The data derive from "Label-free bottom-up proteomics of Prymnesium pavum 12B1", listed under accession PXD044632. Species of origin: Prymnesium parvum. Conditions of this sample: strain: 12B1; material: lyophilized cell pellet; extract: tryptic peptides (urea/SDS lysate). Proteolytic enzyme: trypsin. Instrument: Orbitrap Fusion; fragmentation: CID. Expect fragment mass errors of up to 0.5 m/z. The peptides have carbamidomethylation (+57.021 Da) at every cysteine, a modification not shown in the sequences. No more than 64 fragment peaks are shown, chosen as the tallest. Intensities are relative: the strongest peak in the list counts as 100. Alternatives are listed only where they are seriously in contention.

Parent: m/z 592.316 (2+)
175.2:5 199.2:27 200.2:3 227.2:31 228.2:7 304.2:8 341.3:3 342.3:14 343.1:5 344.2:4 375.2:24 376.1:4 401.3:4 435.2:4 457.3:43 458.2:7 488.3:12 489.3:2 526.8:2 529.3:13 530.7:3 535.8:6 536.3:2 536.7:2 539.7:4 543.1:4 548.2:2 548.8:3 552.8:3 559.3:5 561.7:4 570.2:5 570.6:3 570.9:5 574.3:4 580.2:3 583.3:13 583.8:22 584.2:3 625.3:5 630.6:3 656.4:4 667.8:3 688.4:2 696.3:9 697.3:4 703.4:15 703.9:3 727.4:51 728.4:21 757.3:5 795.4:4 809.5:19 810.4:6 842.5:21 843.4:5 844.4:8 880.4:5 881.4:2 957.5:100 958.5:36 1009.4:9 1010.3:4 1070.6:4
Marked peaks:
175.2: y1
304.2: y2
375.2: y3
488.3: y4
559.3: y5
727.4: y7
842.5: y8
957.5: y9
1070.6: y10
227.2: b2
342.3: b3
457.3: b4
625.3: b6
696.3: b7
809.5: b8
880.4: b9
1009.4: b10
536.3: b5-H2O
199.2: a2
583.3: parent-H2O 2+
376.1: y3 13C
458.2: b4 13C
489.3: y4 13C
697.3: b7 13C
728.4: y7 13C
810.4: b8 13C
843.4: y8 13C
881.4: b9 13C
958.5: y9 13C
1010.3: b10 13C
ID: ILDDPAALAER (confident, 99%)
Mods: none; Intensity explained: 75%; Bond coverage: 9 of 10; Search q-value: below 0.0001; Taxon: Prymnesium parvum